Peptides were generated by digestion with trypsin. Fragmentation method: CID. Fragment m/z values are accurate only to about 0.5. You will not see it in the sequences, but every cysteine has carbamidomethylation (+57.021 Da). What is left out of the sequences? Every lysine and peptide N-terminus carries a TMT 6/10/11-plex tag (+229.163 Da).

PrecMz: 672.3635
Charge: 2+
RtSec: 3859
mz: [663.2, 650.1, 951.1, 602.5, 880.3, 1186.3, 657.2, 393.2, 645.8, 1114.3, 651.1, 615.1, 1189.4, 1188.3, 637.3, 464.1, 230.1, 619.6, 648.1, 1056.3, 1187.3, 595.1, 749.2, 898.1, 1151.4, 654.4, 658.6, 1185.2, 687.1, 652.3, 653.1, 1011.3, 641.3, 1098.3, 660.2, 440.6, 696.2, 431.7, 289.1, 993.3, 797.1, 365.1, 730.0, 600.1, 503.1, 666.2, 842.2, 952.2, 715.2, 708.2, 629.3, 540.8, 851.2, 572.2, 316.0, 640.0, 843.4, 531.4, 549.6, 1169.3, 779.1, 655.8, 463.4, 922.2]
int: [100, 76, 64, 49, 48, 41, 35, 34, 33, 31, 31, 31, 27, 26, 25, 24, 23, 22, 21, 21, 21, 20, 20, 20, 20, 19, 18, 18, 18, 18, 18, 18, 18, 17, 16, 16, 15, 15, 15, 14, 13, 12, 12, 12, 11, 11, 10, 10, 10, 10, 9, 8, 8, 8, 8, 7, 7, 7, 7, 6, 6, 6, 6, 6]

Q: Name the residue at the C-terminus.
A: Arginine, R.

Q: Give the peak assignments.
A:
y6: 648.1
y7 +T: 749.2
y8 +M: 880.3
y8++: 440.6
y9 +A: 951.1
b1 +Y: 393.2
b2 +A: 464.1
b3 +M: 595.1
b4 +T: 696.2
b5 +T: 797.1
b6 +T: 898.1
b7 +L: 1011.3
b8 +S: 1098.3
b9 +A: 1169.3
y3-NH3: 316.0
b5-H2O: 779.1
b7-H2O: 993.3
b9-H2O: 1151.4
a1: 365.1
p-H2O++: 663.2
y9 13C: 952.2

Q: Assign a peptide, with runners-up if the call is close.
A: YAMTTTLSAR
Probability correct: 99%
Runners-up: none close

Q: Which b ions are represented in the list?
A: b1, b2, b3, b4, b5, b6, b7, b8 and b9.

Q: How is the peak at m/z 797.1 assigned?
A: The signal at m/z 797.1 is annotated b5: the first 5 residues (YAMTT), charge 1+.

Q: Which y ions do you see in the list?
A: y6, y7, y8 and y9.